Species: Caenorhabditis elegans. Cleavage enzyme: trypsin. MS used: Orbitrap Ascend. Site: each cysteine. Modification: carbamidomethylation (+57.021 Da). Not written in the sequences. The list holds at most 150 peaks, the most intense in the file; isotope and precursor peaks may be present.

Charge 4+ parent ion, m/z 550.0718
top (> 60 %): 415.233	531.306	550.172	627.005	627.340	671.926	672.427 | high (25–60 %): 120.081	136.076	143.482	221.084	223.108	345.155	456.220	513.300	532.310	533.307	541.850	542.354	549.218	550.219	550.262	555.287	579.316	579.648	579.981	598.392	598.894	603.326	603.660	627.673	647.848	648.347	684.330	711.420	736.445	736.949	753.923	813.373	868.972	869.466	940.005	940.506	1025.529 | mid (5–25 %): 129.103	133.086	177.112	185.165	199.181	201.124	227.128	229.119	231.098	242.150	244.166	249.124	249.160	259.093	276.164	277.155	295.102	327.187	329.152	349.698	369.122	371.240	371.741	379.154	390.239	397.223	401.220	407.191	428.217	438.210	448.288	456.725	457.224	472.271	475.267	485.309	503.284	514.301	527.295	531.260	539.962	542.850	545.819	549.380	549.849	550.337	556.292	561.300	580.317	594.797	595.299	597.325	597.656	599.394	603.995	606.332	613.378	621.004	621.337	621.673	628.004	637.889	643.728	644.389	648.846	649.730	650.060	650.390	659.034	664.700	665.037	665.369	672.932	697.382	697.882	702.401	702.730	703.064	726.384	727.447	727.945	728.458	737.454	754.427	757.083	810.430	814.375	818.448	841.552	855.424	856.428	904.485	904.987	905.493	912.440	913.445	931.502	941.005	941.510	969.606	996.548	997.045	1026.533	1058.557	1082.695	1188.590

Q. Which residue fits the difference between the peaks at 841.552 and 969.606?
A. The step is 128.054; glutamine (Q) has residue mass 128.059 and matches it.

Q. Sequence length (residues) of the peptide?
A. 18 residues.

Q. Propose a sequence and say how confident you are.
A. SYKTVFEFLIQLLKDKPK
Estimated probability: 0.99
Next best: nothing close

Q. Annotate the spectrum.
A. 244.17 y2 +PK | 841.55 y7 | 969.61 y8 +Q | 485.31 y8++ | 1082.70 y9 +I | 541.85 y9++ | 598.39 y10++ +L | 671.93 y11++ +F | 448.29 y11+++ | 736.45 y12++ +E | 649.73 y16+++ | 579.32 b5 | 726.38 b6 +F | 855.42 b7 +E | 428.22 b7++ | 129.10 y1-H2O | 727.45 y12-H2O++ | 561.30 b5-H2O | 223.11 a2 | 545.82 p-NH3++++ | 503.28 internal EFLI | 120.08 Imm-F | 136.08 Imm-Y | 542.35 y9++ isotope | 598.89 y10++ isotope | 599.39 y10++ 2nd isotope | 650.06 y16+++ isotope | 650.39 y16+++ 2nd isotope | 672.43 y11++ isotope | 672.93 y11++ 2nd isotope | 727.95 y12-H2O++ isotope | 736.95 y12++ isotope | 737.45 y12++ 2nd isotope | 856.43 b7 isotope
Likely interfering peptide: DRPSVEEVIYLLAATELVHVDSDKNKVPR, charge 6, m/z 549.63; its peaks: 371.24 y3 | 456.22 b4 | 555.29 b5 | 613.38 y5 | 684.33 b6 | 813.37 b7 | 912.44 b8 | 1025.53 b9 | 1058.56 y9 | 1188.59 b10